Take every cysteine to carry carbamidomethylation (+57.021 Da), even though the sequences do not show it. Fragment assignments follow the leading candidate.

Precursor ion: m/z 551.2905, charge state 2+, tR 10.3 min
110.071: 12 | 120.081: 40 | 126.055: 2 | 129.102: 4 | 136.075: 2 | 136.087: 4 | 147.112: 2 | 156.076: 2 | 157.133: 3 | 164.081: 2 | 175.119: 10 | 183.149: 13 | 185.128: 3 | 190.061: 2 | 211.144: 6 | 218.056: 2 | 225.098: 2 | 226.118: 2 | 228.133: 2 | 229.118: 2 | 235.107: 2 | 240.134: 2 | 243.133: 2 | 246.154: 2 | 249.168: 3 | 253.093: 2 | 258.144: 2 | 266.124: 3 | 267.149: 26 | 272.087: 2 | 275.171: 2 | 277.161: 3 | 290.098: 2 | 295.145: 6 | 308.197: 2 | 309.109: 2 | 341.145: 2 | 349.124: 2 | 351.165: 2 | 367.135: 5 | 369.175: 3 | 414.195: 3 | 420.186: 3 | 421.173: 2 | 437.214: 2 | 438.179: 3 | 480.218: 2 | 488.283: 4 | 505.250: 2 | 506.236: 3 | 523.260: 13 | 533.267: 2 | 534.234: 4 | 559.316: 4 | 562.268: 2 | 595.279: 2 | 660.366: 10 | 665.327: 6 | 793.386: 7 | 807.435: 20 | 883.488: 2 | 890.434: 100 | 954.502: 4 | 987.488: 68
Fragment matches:
147.112 y1
488.283 y4
559.316 y5
660.366 y6
807.435 y7
954.502 y8
295.145 b2
129.102 y1-H2O
267.149 a2
120.081 imm(F)
Peptide call: FFFTANQVK
How sure: strong, 95%
PTMs: none
Monoisotopic mass: 1100.5655 Da
Mass error: +0.9 ppm
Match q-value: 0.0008
Residues the ladder does not order: N6-V8

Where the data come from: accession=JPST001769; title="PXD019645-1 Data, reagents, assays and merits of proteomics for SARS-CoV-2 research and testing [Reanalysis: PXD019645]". Protease for the digest: trypsin. Source instrument: Orbitrap Fusion Lumos.